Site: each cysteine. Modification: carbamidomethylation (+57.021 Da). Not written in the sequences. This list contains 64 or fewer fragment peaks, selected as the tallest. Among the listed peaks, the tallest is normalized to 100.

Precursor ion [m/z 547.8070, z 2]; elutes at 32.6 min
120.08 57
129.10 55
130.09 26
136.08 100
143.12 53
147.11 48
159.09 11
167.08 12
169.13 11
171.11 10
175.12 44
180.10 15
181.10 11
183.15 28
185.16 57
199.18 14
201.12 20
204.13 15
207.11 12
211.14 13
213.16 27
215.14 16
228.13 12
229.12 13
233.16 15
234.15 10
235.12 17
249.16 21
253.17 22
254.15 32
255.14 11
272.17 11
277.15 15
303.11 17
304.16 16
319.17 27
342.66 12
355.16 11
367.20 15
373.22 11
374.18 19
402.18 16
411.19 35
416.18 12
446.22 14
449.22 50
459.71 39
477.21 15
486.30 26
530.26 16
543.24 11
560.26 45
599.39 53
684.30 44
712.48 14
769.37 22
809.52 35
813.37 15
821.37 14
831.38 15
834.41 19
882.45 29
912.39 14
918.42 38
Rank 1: VIITEATYGK, probability 99%
Elemental formula: C50H83N11O16
Monoisotopic mass: 1093.6019 Da
Share of listed intensity explained: 25%
Backbone bonds with an ion: 5 of 9
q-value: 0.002
Stretches of unproven order: V1-I2, T4-T7
Peak identities:
- y1 +K, 147.11
- y2 +G, 204.13
- y3 +Y, 367.20
- y7, 769.37
- y8 +I, 882.45
- b2 +VI, 213.16
- y1-H2O, 129.10
- y1-NH3, 130.09
- a2, 185.16
- imm Y, 136.08

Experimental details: Conditions of this sample: organism: Metallosphaera javensis and Candidatus Micrarchaeota ARM-1; material: whole cells; treatment: co-culture with symbiont ARM-1. Digestion enzyme: trypsin. The spectra come from Orbitrap Exploris 480, and fragmentation was by HCD.